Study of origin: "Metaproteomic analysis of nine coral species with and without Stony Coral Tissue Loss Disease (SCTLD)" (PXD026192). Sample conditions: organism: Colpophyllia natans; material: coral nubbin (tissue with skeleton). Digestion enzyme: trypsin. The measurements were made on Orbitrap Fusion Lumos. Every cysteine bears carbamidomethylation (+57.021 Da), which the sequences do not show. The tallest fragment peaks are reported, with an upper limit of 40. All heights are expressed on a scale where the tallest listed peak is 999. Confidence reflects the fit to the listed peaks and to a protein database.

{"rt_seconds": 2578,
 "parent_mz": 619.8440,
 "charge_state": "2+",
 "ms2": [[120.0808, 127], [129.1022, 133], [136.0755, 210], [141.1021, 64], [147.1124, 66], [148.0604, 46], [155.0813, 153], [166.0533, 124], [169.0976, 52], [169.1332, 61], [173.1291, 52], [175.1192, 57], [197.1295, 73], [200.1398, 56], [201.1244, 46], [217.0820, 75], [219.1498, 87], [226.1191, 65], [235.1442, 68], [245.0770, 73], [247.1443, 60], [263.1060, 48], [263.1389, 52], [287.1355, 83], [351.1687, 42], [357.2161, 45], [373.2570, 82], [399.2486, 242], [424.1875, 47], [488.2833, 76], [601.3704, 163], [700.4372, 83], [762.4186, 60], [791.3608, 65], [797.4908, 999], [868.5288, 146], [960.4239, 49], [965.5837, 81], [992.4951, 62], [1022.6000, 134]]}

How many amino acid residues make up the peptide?
12 residues in total.

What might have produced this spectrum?
TDGPAPVIDVVR
Reliability: 0.99

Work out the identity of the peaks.
y1+	175.1192
y3+	373.2570
y4+	488.2833
y5+	601.3704
y6+	700.4372
y7+	797.4908
y7++	399.2486
y8+	868.5288
y9+	965.5837
y10+	1022.6000
b2+	217.0820
b5-H2O+	424.1875
PA-CO internal	141.1021
GP internal	155.0813
PA internal	169.0976
PV-CO internal	169.1332
PV internal	197.1295
GPA internal	226.1191

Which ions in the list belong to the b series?
b2.

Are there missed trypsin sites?
Missed sites: 0.

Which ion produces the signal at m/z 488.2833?
Peak m/z 488.2833 -> y4+: the last 4 residues (DVVR), charge 1+.